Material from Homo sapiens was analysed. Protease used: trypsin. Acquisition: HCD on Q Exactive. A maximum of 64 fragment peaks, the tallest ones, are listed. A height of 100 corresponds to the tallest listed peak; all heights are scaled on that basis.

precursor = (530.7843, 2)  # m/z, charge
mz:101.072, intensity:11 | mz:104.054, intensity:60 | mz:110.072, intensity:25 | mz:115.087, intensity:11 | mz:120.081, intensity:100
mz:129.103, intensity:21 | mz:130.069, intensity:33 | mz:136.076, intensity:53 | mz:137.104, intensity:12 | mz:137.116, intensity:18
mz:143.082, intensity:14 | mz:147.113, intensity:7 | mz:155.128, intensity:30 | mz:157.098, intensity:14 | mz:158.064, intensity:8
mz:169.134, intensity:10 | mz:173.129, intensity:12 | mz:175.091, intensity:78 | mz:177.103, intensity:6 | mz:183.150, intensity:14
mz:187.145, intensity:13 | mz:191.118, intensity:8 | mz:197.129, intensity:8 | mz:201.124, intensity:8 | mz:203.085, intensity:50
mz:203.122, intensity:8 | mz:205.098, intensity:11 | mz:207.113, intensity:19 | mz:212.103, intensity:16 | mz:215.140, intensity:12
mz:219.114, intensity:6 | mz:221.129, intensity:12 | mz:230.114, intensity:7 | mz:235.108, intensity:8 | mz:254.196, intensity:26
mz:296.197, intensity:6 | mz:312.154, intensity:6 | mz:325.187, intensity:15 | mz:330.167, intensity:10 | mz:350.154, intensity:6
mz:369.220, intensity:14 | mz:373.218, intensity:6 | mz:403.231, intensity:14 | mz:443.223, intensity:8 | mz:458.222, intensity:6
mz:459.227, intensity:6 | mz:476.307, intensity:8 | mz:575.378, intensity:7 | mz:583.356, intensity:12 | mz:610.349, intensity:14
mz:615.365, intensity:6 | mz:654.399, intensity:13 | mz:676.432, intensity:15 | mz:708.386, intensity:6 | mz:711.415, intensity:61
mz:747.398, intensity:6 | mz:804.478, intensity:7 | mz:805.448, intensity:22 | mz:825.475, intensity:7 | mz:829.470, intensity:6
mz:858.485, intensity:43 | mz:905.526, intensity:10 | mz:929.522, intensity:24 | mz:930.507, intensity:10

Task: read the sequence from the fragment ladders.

Neutral mass 1059.554 Da (precursor m/z 530.7843, 2+).

y series from the C-terminal end, starting value H2O + H+ (19.018):
y1 155.128: +136.110 = K(+8.01)
y2 254.196: +99.068 = V
y3 369.220: +115.024 = D
y5 583.356: +214.136 = perhaps L/I + T (order unknown)
y6 654.399: +71.043 = A
y7 711.415: +57.016 = G
y8 858.485: +147.070 = F
y9 929.522: +71.037 = A
Step from the final y ion to the whole peptide (MH+): 131.04 = M

The b series is read from the N-terminus and starts from a proton (1.007):
b2 203.085: +202.078 = perhaps A + M, or C + V, or D + S, or T + T (order unknown)
b3 350.154: +147.069 = F

Partial sequence: MAFGA[gap 214.136]DVK[Label:13C(6)15N(2)].

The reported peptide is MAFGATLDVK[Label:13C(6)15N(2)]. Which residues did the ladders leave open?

214.136 Da is TL, whose residues add up to 214.132.
Its calculated mass is 1059.551 Da, and the precursor gives 1059.554.

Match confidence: almost certain
Marked peaks: {"Imm-M": 104.05, "Imm-F": 120.08, "y1-H2O": 137.12, "y1": 155.13, "a2": 175.09, "int. FG-CO": 177.10, "int. TL-CO": 187.15, "int. AF-CO": 191.12, "int. TL-H2O": 197.13, "b2": 203.09, "int. FG": 205.10, "int. GAT-H2O": 212.10, "int. TL": 215.14, "int. AF": 219.11, "int. GAT": 230.11, "y2": 254.20, "int. TLD-H2O": 312.15, "int. TLD": 330.17, "b3": 350.15, "y3": 369.22, "y5": 583.36, "y6": 654.40, "y7": 711.42, "y8": 858.49, "y9": 929.52}